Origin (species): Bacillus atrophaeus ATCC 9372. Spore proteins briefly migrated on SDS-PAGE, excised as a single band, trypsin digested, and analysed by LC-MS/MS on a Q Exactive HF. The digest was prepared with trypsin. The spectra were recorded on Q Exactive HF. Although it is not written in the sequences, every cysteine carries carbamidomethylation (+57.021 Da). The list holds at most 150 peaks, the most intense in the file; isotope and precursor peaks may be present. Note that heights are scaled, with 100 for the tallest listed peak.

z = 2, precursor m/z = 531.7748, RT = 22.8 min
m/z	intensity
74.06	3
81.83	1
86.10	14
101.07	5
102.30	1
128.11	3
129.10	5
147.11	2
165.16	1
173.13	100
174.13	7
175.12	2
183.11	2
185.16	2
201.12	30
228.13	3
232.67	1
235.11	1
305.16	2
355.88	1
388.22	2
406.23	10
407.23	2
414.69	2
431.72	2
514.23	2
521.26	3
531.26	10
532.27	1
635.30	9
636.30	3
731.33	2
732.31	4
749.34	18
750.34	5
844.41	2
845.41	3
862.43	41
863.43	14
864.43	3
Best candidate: TVLNNDGTTK, very strong
Modified residues: none | Chemical formula: C43H75N13O18 | Intensity explained: 88% | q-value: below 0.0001 | Species: Bacillus atrophaeus | Measured neutral mass: 1061.535 Da
Marked peaks: 74.06 -> a1; 86.10 -> imm L/I; 129.10 -> y1-18; 147.11 -> y1; 173.13 -> a2; 174.13 -> a2 isotope; 183.11 -> b2-18; 201.12 -> b2; 228.13 -> int. LN; 388.22 -> y4-18; 406.23 -> y4; 407.23 -> y4 isotope; 431.72 -> y8(2+); 521.26 -> y5; 635.30 -> y6; 636.30 -> y6 isotope; 731.33 -> y7-18; 732.31 -> y7-17; 749.34 -> y7; 750.34 -> y7 isotope; 844.41 -> y8-18; 862.43 -> y8; 863.43 -> y8 isotope; 864.43 -> y8 2nd isotope